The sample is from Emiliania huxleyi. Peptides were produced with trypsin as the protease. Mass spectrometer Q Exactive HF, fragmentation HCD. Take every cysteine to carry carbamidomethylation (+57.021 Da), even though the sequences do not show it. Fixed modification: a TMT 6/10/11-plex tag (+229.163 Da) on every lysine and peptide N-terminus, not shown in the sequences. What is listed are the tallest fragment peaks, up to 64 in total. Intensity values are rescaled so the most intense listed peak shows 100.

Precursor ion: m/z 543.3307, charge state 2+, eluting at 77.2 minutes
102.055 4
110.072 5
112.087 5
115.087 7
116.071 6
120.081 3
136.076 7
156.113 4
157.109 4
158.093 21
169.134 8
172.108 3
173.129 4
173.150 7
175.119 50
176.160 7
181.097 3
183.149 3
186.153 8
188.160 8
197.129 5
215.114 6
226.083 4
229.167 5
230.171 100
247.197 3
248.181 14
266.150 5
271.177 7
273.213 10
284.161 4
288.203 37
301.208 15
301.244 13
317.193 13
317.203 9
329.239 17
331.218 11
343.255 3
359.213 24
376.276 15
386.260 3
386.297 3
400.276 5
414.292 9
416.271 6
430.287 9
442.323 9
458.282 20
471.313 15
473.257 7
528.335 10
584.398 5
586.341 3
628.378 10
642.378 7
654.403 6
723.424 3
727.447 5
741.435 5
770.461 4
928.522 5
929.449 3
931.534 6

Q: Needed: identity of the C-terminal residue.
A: That is arginine (R).

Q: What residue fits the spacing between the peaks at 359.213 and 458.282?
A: The step is 99.069; valine (V) has residue mass 99.068 and matches it.

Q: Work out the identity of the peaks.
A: y1 +R = 175.119, y6 = 628.378, y7 +V = 727.447, b1 +E = 359.213, b2 +V = 458.282, b4 +PV = 654.403, b5 +S = 741.435, y1-H2O = 157.109, y1-NH3 = 158.093, y2-NH3 = 215.114, b5-H2O = 723.424, a1 = 331.218, a2 = 430.287, int. PVS-H2O = 266.150, int. PVS = 284.161, immonium E = 102.055, immonium R-NH3 = 112.087, tag ion = 230.171

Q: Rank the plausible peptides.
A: EVPVSIGR, 0.98

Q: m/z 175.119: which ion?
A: m/z 175.119 corresponds to y1, i.e. the last residue (R), charge 1+.